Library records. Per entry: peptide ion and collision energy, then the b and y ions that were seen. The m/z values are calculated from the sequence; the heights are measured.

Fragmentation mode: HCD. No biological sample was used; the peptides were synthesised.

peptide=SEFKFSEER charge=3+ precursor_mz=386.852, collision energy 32
175.1190,15 = y1
217.0819,12 = b2
304.1616,30 = y2
398.2034,11 = y6^2+
433.2041,9 = y3
471.7376,2 = y7^2+
520.2361,39 = y4
667.3046,100 = y5
795.3995,10 = y6

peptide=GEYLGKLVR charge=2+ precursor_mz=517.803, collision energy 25
175.1190,11 = y1
187.0713,17 = b2
274.1874,6 = y2
343.2396,14 = y6^2+
350.1347,57 = b3
387.2714,13 = y3
424.7713,100 = y7^2+
463.2187,9 = b4
489.2926,7 = y8^2+
515.3664,12 = y4
520.2402,3 = b5
572.3879,98 = y5
648.3351,1 = b6
685.4719,38 = y6
761.4192,3 = b7
848.5353,26 = y7
860.4876,6 = b8

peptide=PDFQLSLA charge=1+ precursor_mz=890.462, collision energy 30
213.0870,53 = b2
360.1554,44 = b3
488.2140,100 = b4
601.2980,33 = b5
688.3301,23 = b6
801.4141,6 = b7

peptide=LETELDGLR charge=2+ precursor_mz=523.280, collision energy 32
175.1190,7 = y1
243.1339,49 = b2
288.2030,1 = y2
344.1816,6 = b3
345.2245,36 = y3
402.2165,2 = y7^2+
460.2514,22 = y4
473.2242,2 = b4
573.3355,35 = y5
702.3781,20 = y6
803.4258,100 = y7
932.4683,17 = y8

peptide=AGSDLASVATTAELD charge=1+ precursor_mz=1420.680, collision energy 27
515.2460,69 = b6
701.3464,100 = b8
772.3835,72 = b9
873.4312,78 = b10
974.4789,50 = b11
1174.5586,81 = b13

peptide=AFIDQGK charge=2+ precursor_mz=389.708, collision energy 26
147.1128,5 = y1
204.1343,9 = y2
219.1128,22 = b2
280.6556,2 = y5^2+
332.1969,22 = b3
354.1898,5 = y6^2+
447.2238,40 = b4
560.3038,100 = y5
707.3723,13 = y6

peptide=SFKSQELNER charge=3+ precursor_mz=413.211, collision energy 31
175.1190,55 = y1
235.1077,12 = b2
266.1479,3 = y4^2+
304.1616,16 = y2
354.1716,6 = b6^2+
363.2027,5 = b3
418.2045,100 = y3
502.2620,42 = y8^2+
531.2885,51 = y4
575.7962,9 = y9^2+
578.2933,15 = b5
660.3311,18 = y5
707.3359,23 = b6
788.3897,7 = y6
875.4218,30 = y7

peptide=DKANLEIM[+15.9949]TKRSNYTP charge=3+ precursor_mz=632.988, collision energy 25
116.0706,100 = y1
217.1183,17 = y2
244.1292,17 = b2
791.8983,17 = y13^2+
827.4169,50 = y14^2+
840.9223,17 = b14^2+
891.4462,83 = b15^2+

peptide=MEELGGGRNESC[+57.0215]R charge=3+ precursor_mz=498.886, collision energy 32
175.1190,5 = y1
261.0904,24 = b2
390.1329,10 = b3
422.1816,7 = y3
439.6985,2 = y7^2+
468.2092,7 = y8^2+
496.7200,54 = y9^2+
551.2242,2 = y4
553.2620,50 = y10^2+
617.7833,100 = y11^2+
665.2672,4 = y5
682.3046,66 = y12^2+

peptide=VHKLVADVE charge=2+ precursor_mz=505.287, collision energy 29
148.0604,75 = y1
237.1346,47 = b2
247.1288,37 = y2
365.2296,9 = b3
382.2267,100 = b7^2+
431.7609,47 = b8^2+
455.7533,43 = y8^2+
478.3136,21 = b4
577.3820,24 = b5
648.4191,23 = b6
763.4461,73 = b7
773.4404,36 = y7
862.5145,27 = b8
910.4993,7 = y8